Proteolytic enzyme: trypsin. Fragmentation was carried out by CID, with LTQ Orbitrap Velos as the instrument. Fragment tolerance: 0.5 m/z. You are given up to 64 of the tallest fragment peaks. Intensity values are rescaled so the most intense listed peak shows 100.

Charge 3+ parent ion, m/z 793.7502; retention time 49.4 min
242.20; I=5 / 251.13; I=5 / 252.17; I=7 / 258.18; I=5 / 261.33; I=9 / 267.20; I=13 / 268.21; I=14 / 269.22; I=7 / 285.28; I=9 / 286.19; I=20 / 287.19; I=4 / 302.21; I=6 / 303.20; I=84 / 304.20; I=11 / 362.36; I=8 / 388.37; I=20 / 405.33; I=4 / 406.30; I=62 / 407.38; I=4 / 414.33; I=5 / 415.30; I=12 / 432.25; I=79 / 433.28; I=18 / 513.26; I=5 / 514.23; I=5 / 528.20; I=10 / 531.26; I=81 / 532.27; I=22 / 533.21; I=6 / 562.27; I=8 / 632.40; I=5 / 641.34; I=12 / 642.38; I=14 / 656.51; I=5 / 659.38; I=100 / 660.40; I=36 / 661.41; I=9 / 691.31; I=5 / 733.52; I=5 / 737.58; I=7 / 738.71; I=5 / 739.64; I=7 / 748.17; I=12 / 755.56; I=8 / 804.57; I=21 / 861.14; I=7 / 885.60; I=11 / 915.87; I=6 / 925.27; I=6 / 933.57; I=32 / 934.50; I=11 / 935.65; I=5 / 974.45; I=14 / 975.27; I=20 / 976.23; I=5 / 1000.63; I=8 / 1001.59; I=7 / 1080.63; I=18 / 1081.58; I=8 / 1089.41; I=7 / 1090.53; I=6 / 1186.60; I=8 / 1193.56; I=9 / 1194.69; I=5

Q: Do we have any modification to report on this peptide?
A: Yes. Modification entry: an iTRAQ 8-plex tag on the N-terminus.

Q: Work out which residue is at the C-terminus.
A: R (arginine).

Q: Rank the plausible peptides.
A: [iTRAQ8plex]-TPETAEFLGEDLLQVEQR, high, 99%

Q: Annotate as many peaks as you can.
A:
y2-H2O: 285.28
y2-NH3: 286.19
y2: 303.20
b1: 406.30
b1 iso1: 407.38
y3-H2O: 414.33
y3-NH3: 415.30
y3: 432.25
y3 iso1: 433.28
y4-H2O: 513.26
y4: 531.26
y4 iso1: 532.27
b3: 632.40
y5-H2O or y11-H2O 2+: 641.34
y5-NH3: 642.38
y5: 659.38
y5 iso1: 660.40
b4: 733.52
b11 2+: 748.17
b5 or b12 2+: 804.57
b13 2+: 861.14
y7: 885.60
b14 2+: 925.27
b6: 933.57
b6 iso1: 934.50
b15 2+: 974.45
y8: 1000.63
b7: 1080.63
b7 iso1: 1081.58
y10: 1186.60
b8: 1193.56
b8 iso1: 1194.69

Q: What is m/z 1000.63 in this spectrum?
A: That peak, m/z 1000.63, is y8: the last 8 residues (DLLQVEQR), charge 1+.

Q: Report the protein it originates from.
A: SH3 domain-binding protein 1 (Sh3bp1, D3ZFJ3, Rattus norvegicus), residues 21 to 38.